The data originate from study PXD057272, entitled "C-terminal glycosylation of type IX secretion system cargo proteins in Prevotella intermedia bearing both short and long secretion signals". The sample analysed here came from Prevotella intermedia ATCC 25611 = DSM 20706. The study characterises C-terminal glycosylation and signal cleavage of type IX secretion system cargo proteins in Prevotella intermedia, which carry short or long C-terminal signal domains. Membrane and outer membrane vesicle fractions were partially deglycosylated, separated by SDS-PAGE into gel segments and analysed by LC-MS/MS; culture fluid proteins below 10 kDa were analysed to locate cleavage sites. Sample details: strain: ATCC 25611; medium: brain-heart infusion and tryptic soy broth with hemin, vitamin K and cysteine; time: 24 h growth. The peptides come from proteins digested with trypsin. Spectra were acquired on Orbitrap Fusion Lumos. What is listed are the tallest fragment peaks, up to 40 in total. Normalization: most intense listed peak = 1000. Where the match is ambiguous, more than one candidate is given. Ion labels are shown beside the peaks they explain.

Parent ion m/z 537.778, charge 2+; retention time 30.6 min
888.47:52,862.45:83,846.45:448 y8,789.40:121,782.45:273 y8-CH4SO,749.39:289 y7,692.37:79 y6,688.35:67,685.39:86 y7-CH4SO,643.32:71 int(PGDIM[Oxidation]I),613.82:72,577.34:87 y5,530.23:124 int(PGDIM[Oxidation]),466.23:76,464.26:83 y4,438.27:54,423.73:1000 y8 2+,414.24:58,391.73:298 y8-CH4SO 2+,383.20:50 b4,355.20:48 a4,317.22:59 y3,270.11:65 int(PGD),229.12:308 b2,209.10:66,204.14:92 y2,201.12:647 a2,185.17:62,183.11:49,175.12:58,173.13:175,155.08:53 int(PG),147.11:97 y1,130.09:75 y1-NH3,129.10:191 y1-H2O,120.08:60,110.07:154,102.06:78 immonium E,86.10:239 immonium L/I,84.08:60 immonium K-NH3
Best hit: VEPGDIM[Oxidation]IGK
ID confidence: 99%
PTMs: oxidation on M7 | Elemental formula: C46H79N11O16S | Calculated mass: 1073.5427 Da | Matched intensity: 80% | Cleavages seen: 8 of 9 | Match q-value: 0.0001 | Protein match: DNA-directed RNA polymerase subunit beta (rpoB, A0A2D3LHQ5) | Position in protein: 843-852 | Protein's organism: Prevotella intermedia | Neutral mass: 1073.541 Da